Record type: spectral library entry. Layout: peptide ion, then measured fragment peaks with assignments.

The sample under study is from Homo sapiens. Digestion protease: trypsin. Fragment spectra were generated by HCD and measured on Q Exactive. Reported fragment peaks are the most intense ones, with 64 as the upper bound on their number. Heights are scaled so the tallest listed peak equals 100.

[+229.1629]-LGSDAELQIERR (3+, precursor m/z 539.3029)
120.081 12
136.076 6
156.123 5
157.108 5 y_1-H2O
158.092 10 y_1-NH3
158.136 5
166.114 43 y_2++
167.055 9
175.119 80 y_1
186.153 11
188.159 14
197.129 10
201.087 7 internal AE
215.139 5
230.170 100 cleaved tag
242.150 8 internal LQ
247.197 8
248.180 74
255.144 5
272.191 21
299.061 19
301.058 22
314.193 10 y_2-NH3
315.258 6 a_1
331.220 15 y_2
343.208 5
343.254 14 b_1
344.248 10
346.974 7
351.206 5 y_5++
353.182 7
376.274 9
400.275 7 b_2
407.748 25 y_6++
418.035 5
443.236 14 y_3-NH3
487.306 9 b_3
507.788 39 y_8++
513.314 5
527.292 5 internal QIER
556.319 20 y_4-NH3
573.347 5 y_4
596.386 17
602.335 93 b_4
637.332 10 y_11++
641.374 9
642.726 5
667.351 10
673.372 40 b_5
684.378 20 y_5-NH3
702.423 8
721.384 6
729.394 6
729.885 13
730.394 23
730.894 23
735.410 5
774.420 21 a_6
797.460 11 y_6-NH3
802.414 62 b_6
858.462 4
915.500 10 b_7
944.593 8
1043.556 6 b_8
Est. probability: 0.99

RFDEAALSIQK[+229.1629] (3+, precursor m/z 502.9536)
120.081 4 Imm-F
136.076 5
167.055 5
173.128 28 internal LS-CO
173.149 4
175.119 6
175.156 3
176.160 4
183.113 6 internal LS-H2O
186.153 3
188.160 5
201.124 6 internal LS
230.170 86 cleaved tag
232.140 6
242.150 3 internal IQ
243.665 17
244.157 16 y_2-NH3++
248.181 23
254.150 4
259.155 6
263.160 5
299.061 14
302.215 3
304.177 4 b_2
315.260 11
321.204 3
343.254 7
344.977 3
345.197 2
375.273 4
376.276 100 y_1
402.178 5 b_3-NH3
419.204 35 b_3
486.327 10 y_2-H2O
487.307 43 y_2-NH3
489.359 20
515.302 19
520.252 7 a_4
531.219 10 b_4-NH3
548.246 34 b_4
591.288 13 a_5
602.255 9 b_5-NH3
617.419 22 y_3
619.283 56 b_5
645.297 5
661.409 11
662.326 48 a_6
673.295 6 b_6-NH3
690.320 90 b_6
704.451 20 y_4
774.491 3
775.409 27 a_7
803.404 19 b_7
829.513 3
844.434 2
845.418 4
845.528 4
846.529 15
849.539 15
855.402 3
862.440 17 a_8
872.426 39 b_8-H2O
890.437 17 b_8
975.526 5
Est. probability: 0.99

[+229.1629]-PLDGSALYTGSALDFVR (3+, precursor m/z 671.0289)
120.081 6 Imm-F
136.076 81 Imm-Y
136.081 2
157.134 2
158.092 5 y_1-NH3
159.076 6 internal SA
175.119 24 y_1
192.102 6
198.088 2
219.149 8 internal FV-CO
228.098 6
229.118 4 internal LD
230.170 17 cleaved tag
235.108 2 internal DF-CO
237.123 2 internal YT-CO
247.108 4 internal YT-H2O
247.144 2 internal FV
248.181 2
249.159 2
257.161 7 y_2-NH3
263.102 6 internal DF
265.119 4 internal YT
274.187 5 y_2
299.136 2
300.156 6 internal ALD
341.192 5
376.187 4 internal LDF
376.275 3
376.711 2
386.217 2
404.229 4
412.312 4 a_2
421.227 2
421.256 46 y_3
440.307 9 b_2
505.319 2
520.332 3
536.284 15 y_4
551.946 2
555.334 40 b_3
581.636 2
612.355 13 b_4
628.328 2
632.342 2 y_5-NH3
649.368 17 y_5
681.377 25 b_5-H2O
699.388 50 b_5
720.403 9 y_6
742.431 24 a_6
752.413 12 b_6-H2O
770.425 100 b_6
807.438 15 y_7
847.438 2 y_8-NH3
855.513 9 a_7
864.458 38 y_8
883.509 49 b_7
947.495 2 y_9-H2O
965.505 30 y_9
975.487 2
1046.573 5 b_8
1110.566 5 y_10-H2O
1128.566 14 y_10
1694.162 2
1832.579 2
Est. probability: 0.99

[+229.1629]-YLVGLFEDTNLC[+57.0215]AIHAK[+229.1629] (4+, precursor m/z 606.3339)
120.081 87 Imm-F
159.092 5
169.097 4
175.119 4
199.072 7 internal DT-H2O
216.098 8 internal TN
217.082 7 internal DT
230.170 48 cleaved tag
232.075 5 internal C[+57.0215]A
248.181 10
249.124 11 internal FE-CO
251.150 6 internal IH
277.118 9 internal FE
286.103 5
292.690 18 y_3++
345.160 5 internal LC[+57.0215]A
365.239 32 a_1
376.276 81 y_1
393.234 34 b_1
439.252 19
444.209 4 internal DTNL
447.313 56 y_2
448.583 23
464.767 9 y_6++
476.948 6
478.324 10 a_2
486.278 6
489.361 40
491.954 7
502.298 5
504.335 7
506.318 46 b_2
508.262 6
521.307 5 y_7++
528.965 8
529.298 9
559.293 7
577.392 4 a_3
578.329 5 y_8++
579.298 13
584.372 56 y_3
589.846 8
602.444 7
603.842 75
616.351 5
630.330 10
658.373 6
661.407 5
662.408 100 b_4
672.372 10
689.478 6
697.458 12 y_4
701.368 21
715.424 7
726.367 33
747.498 17 a_5
768.494 16 y_5
775.492 41 b_5
814.450 4
839.450 11
910.492 5
911.496 6 y_6-NH3
922.562 4 b_6
928.526 14 y_6
Est. probability: 0.99